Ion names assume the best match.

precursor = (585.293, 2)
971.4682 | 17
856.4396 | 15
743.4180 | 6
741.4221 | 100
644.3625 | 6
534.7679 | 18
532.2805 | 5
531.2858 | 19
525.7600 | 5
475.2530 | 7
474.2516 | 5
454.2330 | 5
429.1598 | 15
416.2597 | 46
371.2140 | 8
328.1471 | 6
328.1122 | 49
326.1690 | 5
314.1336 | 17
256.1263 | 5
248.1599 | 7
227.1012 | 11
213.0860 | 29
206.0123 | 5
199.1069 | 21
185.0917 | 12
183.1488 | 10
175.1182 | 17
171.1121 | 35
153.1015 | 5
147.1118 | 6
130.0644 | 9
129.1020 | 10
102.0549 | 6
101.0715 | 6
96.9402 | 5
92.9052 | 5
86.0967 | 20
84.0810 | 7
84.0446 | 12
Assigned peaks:
  175.1182 y1
  416.2597 y4
  531.2858 y5
  741.4221 y7
  371.2140 y7++
  971.4682 y9
  534.7679 y10++
  199.1069 b2
  314.1336 b3
  429.1598 b4
  525.7600 y10-H2O++
  171.1121 a2
  185.0917 internal PD-CO
  213.0860 internal PD
  326.1690 internal DPL
  328.1122 internal PDD
  86.0967 L/I immonium
Best hit: TPDDPLDAGLR
Reliability: almost certain, 99%
Modifications: none; Molecular formula: C49H80N14O19; Protein: Uncharacterized protein (NITMOv2_1981, A0A0K2GBS0); Residues: 211-221; Order taken from the database: P5-L6, A8-L10

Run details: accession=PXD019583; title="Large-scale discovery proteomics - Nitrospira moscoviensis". Sample: Nitrospira moscoviensis. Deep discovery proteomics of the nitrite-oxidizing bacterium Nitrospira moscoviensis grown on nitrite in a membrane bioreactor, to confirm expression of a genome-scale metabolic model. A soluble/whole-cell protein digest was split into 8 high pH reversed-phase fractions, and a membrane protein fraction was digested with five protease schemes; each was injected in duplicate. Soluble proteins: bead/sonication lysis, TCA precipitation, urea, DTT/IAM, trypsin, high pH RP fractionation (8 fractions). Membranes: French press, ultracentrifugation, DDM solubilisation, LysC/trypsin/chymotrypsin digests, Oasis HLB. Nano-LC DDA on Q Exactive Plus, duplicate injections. Sample details: run type: fraction series; strain: M-1; genome: NZ_CP011801.1; material: cells; medium: NOB mineral salts medium with nitrite; setting: membrane bioreactor, steady state; extract: soluble protein fraction, high pH reversed-phase fractionated; fraction: high pH fraction 2. The digesting enzyme was trypsin.